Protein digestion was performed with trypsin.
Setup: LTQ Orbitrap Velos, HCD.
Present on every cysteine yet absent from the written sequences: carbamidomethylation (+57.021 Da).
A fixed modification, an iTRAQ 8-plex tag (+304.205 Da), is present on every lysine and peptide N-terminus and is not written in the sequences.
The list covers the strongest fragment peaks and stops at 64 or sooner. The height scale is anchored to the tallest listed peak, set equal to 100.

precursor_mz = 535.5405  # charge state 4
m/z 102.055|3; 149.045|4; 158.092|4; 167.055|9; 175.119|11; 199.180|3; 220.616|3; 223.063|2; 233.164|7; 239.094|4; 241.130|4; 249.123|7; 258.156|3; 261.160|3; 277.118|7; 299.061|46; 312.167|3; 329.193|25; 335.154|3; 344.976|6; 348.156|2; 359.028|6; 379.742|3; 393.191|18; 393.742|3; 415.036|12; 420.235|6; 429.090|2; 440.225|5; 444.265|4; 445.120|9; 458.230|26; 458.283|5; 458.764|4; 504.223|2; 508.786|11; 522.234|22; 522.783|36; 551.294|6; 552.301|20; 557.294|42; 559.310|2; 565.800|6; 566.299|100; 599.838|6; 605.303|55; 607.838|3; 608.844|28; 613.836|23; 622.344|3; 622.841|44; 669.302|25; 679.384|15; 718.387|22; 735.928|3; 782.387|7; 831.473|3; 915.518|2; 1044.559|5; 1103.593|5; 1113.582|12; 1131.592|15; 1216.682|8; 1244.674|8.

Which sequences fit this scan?
DRPIEESLLLFEAM[Oxidation]R (prob. 0.99)

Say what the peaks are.
mz,ion
102.055,imm. E
158.092,y1-NH3
175.119,y1
233.164,int. LF-CO
249.123,int. FE-CO
258.156,y2-CH4SO
261.160,int. LF
277.118,int. FE
329.193,y3-CH4SO
335.154,y5++
348.156,int. FEA
393.191,y3
393.742,b4++
420.235,b1
458.230,y4-CH4SO
504.223,y4-H2O
522.234,y4
522.783,b6++
557.294,b7-H2O++
559.310,b2-NH3
566.299,b7++
605.303,y5-CH4SO
613.836,b8-H2O++
622.841,b8++
669.302,y5
679.384,b9++
718.387,y6-CH4SO
735.928,b10++
782.387,y6
831.473,y7-CH4SO
915.518,b5
1044.559,b6
1103.593,a7
1113.582,b7-H2O
1131.592,b7
1216.682,a8
1244.674,b8

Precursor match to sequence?
Calculated m/z 535.5410 implies an error of -0.9 ppm.